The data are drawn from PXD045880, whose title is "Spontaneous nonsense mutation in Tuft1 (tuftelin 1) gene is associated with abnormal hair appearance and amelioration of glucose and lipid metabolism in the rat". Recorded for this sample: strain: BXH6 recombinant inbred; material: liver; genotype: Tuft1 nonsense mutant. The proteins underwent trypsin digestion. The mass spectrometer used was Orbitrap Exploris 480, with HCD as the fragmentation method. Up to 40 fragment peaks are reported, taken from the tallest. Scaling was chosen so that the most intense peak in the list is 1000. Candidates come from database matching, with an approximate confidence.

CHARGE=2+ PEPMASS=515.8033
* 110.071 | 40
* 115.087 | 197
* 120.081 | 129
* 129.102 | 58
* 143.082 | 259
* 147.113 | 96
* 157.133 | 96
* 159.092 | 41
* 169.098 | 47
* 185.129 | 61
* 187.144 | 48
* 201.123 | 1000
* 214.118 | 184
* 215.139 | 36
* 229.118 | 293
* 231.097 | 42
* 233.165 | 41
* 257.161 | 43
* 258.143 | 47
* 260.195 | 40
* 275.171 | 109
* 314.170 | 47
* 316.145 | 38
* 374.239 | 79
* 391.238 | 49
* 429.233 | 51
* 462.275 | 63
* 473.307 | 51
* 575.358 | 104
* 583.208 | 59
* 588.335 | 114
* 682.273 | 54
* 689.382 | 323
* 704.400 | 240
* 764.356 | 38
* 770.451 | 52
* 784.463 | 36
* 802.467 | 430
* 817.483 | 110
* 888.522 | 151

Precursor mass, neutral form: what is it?
1029.592 Da, obtained as 2 × (m/z − 1.00728).

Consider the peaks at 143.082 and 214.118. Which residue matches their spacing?
The match is alanine (A): gap 71.036, residue mass 71.037.

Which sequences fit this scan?
1) AAALEIAMIK	secure

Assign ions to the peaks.
115.087 is a2; 129.102 is y1-H2O; 143.082 is b2; 147.113 is y1; 214.118 is b3; 260.195 is y2; 314.170 is internal ALE; 391.238 is y3; 462.275 is y4; 575.358 is y5; 704.400 is y6; 817.483 is y7; 888.522 is y8
Another precursor seems to contribute: DILTDVVQK (2+, m/z 515.79): 229.118 is b2; 275.171 is y2; 374.239 is y3; 473.307 is y4; 588.335 is y5; 689.382 is y6; 802.467 is y7